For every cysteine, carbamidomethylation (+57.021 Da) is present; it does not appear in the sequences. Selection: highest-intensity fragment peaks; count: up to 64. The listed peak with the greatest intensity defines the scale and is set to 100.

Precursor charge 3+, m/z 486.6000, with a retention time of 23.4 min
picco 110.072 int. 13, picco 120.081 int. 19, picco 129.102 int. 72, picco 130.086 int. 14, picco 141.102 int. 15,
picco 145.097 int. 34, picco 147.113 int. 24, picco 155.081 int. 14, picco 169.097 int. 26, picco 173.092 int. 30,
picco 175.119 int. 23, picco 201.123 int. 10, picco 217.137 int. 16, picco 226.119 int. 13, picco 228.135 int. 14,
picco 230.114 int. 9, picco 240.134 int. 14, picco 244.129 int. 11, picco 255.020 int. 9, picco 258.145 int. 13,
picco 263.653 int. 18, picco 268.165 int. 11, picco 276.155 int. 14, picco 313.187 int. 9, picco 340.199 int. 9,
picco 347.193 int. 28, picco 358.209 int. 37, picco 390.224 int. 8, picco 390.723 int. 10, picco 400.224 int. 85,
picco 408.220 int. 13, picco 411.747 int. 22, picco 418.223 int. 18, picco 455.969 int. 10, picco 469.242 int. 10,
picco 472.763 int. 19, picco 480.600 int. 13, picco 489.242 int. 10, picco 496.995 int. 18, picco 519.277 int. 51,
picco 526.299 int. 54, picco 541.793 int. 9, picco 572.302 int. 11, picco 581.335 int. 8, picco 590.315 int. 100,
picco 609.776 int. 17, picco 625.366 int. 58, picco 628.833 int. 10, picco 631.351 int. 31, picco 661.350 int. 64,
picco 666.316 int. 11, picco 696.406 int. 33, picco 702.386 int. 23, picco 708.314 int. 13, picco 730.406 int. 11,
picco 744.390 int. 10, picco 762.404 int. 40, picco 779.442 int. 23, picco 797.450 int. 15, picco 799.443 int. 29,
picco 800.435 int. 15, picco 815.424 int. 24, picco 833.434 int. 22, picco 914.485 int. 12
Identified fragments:
ion	m/z
y1	147.113
y2	276.155
y3	347.193
y5	519.277
y6	590.315
y7	661.350
y8	762.404
y9	833.434
b3	358.209
b4^2	228.135
b5	526.299
b5^2	263.653
b6	625.366
b6^2	313.187
b7	696.406
b8	797.450
y1-18	129.102
y1-17	130.086
y2-18	258.145
y6-18	572.302
y8-18	744.390
y9-18	815.424
y9-18^2	408.220
y12-18^2	541.793
b3-18	340.199
b8-18	779.442
b8-18^2	390.224
precursor-18^3	480.600
int. PA-28	141.102
int. AT-28	145.097
int. AT-18	155.081
int. PA	169.097
int. AT	173.092
int. QP	226.119
int. TQ	230.114
int. ATA	244.129
int. PAV	268.165
Likeliest peptide: KTQPAVATAATAAEK [90%]
Modifications: none
Molecular formula: C62H108N18O22
Monoisotopic mass: 1456.7886 Da
Error: -7.1 ppm
Explained intensity: 67%
Species: Homo sapiens

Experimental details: The sample material stems from Homo sapiens. Fragmentation was carried out by HCD.